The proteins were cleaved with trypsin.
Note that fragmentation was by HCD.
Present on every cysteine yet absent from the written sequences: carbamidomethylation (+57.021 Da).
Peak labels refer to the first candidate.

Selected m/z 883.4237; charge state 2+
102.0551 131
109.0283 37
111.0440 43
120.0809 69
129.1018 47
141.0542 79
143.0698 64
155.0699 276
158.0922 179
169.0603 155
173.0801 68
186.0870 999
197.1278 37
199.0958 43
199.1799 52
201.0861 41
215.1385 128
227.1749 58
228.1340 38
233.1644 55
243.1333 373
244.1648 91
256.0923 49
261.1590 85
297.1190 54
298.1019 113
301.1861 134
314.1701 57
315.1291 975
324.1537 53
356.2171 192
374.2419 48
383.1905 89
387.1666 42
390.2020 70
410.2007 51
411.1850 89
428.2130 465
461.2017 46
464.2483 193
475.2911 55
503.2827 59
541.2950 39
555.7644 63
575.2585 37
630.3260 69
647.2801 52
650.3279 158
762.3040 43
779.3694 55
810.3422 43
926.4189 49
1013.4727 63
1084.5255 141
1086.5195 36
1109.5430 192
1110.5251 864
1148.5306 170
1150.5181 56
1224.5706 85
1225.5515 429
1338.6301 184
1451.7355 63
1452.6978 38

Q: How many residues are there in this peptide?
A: Residues: 15.

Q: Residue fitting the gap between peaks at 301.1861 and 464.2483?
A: Difference 163.0622, in line with tyrosine (Y) (residue mass 163.0633).

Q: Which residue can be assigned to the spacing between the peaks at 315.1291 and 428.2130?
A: With a residue mass of 113.0841, leucine or isoleucine (L/I) matches the gap of 113.0839.

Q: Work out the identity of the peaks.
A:
ion	m/z
y2	244.1648
y3	301.1861
y4	464.2483
y5	650.3279
y6	779.3694
y8	1013.4727
y9	1110.5251
y9²⁺	555.7644
y10	1225.5515
y11	1338.6301
b2	186.0870
b3	315.1291
b4	428.2130
b5	541.2950
y1-H2O	129.1018
b2-NH3	169.0603
b3-H2O	297.1190
b3-NH3	298.1019
b4-H2O	410.2007
b4-NH3	411.1850
a2	158.0922
internal-LI-CO	199.1799
internal-AE	201.0861
internal-EL-CO	215.1385
internal-LI	227.1749
internal-EL	243.1333
internal-AEL	314.1701
internal-ELI	356.2171
internal-PSFQ[Deamidated]	461.2017
internal-PSFQ[Deamidated]W	647.2801
internal-PSFQ[Deamidated]WY	810.3422
imm E	102.0551
imm F	120.0809

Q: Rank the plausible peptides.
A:
  NAELIDPSFQ[Deamidated]WYGPK (almost certain, 99%)

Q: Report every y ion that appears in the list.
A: y2, y3, y4, y5, y6, y8, y9, y10 and y11.

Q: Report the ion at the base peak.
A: m/z 186.0870 is b2: the first 2 residues (NA), charge 1+.

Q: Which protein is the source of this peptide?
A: Zona pellucida-binding protein 1 (ZPBP, Q9BS86), residues 92 to 106.